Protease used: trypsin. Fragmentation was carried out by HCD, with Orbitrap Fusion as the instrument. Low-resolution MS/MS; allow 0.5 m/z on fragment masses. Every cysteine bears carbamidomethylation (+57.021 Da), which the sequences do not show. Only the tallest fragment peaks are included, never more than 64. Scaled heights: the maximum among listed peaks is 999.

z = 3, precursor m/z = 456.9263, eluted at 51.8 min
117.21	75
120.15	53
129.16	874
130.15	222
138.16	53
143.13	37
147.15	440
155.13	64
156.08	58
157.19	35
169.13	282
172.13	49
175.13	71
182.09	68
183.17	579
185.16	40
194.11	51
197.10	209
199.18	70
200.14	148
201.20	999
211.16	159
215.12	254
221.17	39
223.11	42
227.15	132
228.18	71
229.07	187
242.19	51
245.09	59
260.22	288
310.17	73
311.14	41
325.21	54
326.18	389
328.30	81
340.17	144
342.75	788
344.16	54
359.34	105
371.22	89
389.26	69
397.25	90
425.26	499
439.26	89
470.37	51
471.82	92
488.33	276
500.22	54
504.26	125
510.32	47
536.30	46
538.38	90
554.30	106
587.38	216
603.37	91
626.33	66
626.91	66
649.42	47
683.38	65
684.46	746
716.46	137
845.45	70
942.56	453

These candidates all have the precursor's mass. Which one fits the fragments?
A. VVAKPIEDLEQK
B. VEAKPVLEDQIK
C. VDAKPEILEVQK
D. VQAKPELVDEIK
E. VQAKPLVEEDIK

VQAKPELVDEIK, labeled D. b and y ion matches: 3 for A, 5 for B, 3 for C, 12 for D and 9 for E.

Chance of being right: 99%
Fragment assignments:
y1-H2O 129.16
y1 147.15
a2 200.14
b2-NH3 211.16
y2-H2O 242.19
y2 260.22
y3-H2O 371.22
y3 389.26
y8²⁺ 471.82
y4 504.26
y5 603.37
y6 716.46
y7 845.45
y8 942.56